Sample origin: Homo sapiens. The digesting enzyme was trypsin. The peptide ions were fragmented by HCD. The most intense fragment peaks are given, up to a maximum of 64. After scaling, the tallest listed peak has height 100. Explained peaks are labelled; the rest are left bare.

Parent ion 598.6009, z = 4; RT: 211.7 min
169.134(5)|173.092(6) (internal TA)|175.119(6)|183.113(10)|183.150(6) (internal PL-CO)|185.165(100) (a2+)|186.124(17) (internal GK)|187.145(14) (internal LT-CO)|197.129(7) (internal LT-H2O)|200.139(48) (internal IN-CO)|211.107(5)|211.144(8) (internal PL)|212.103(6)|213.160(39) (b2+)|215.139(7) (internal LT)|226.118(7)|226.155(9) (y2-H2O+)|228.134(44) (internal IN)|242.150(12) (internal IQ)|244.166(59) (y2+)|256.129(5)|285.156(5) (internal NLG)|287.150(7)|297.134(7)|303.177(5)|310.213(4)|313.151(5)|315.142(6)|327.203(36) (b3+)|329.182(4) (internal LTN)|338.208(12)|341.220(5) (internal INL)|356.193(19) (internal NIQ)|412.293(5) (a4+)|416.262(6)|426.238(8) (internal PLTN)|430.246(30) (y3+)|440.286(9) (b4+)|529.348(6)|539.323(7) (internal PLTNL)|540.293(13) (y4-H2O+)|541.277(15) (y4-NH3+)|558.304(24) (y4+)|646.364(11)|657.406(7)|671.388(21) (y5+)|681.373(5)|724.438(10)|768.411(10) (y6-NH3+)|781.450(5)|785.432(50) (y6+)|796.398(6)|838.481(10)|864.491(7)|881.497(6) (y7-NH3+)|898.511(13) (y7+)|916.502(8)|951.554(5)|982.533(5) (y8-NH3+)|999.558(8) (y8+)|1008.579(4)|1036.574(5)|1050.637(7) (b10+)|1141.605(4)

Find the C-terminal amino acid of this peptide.
Lysine, K.

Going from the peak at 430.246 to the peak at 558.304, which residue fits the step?
Observed difference: 128.058. Matching residue: glutamine (Q). Residue mass: 128.059.

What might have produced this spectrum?
VINLGKPLTNLGTATLNIQWPK (99%)

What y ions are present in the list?
y2, y3, y4, y5, y6, y7 and y8.